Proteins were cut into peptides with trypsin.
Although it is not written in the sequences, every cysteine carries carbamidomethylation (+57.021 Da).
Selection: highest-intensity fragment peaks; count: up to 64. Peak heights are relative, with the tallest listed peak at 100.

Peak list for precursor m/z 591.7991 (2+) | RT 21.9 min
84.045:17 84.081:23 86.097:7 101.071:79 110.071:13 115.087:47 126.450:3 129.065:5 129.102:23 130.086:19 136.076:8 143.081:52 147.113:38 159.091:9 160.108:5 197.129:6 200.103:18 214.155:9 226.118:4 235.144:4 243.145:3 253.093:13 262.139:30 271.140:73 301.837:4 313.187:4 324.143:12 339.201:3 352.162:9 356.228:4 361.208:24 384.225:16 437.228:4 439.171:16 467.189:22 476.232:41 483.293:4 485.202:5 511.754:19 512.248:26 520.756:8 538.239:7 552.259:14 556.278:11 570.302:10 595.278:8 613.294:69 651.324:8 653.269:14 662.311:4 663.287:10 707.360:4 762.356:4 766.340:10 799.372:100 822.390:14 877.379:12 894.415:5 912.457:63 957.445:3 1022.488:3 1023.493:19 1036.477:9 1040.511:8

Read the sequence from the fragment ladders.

The neutral mass calculated from the precursor m/z 591.7991 and charge 2+ is 1181.584 Da.

Take water plus a proton (19.018) as the start and read the y series from the C-terminus:
y1 147.113: +128.095 = K
y2 262.139: +115.026 = D
y3 361.208: +99.069 = V
y4 476.232: +115.024 = D
y5 613.294: +137.062 = H
y6 799.372: +186.078 = W
y7 912.457: +113.085 = L/I
y8 1040.511: +128.054 = Q
Last y ion to MH+: 142.08 = possibly A + A

b series, N-terminal residue first, counted from a proton (1.007):
b2 143.081: +142.074 = possibly A + A
b3 271.140: +128.059 = Q
b4 384.225: +113.085 = L/I
b5 570.302: +186.077 = W
b6 707.360: +137.058 = H
b7 822.390: +115.030 = D
b9 1036.477: +214.087 = a gap (could be D + V, in either order)
(MH+ - H2O) less the final b ion: 128.10 = K

These singly charged ions give only part of the sequence: [gap 142.074]QLWHDVDK. L is written for L/I.

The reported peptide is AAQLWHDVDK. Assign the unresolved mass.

- AA: calculated 142.074, observed 142.074
The peptide's calculated mass is 1181.583 Da.

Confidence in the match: confident
Assignments: 84.045 (imm. Q-NH3), 84.081 (imm. K-NH3), 86.097 (imm. L/I), 101.071 (imm. Q), 110.071 (imm. H), 115.087 (a2), 129.102 (y1-H2O), 130.086 (y1-NH3), 143.081 (b2), 147.113 (y1), 159.091 (imm. W), 200.103 (AQ internal), 243.145 (a3), 253.093 (HD internal), 262.139 (y2), 271.140 (b3), 313.187 (AQL internal), 324.143 (WH internal), 352.162 (HDV internal), 356.228 (a4), 361.208 (y3), 384.225 (b4), 437.228 (LWH internal), 439.171 (WHD internal), 467.189 (HDVD internal), 476.232 (y4), 511.754 (y8-H2O^2+), 512.248 (y8-NH3^2+), 520.756 (y8^2+), 538.239 (WHDV internal), 552.259 (LWHD internal), 556.278 (y9^2+), 570.302 (b5), 595.278 (y5-H2O), 613.294 (y5), 707.360 (b6), 799.372 (y6), 822.390 (b7), 912.457 (y7), 1023.493 (y8-NH3), 1036.477 (b9), 1040.511 (y8)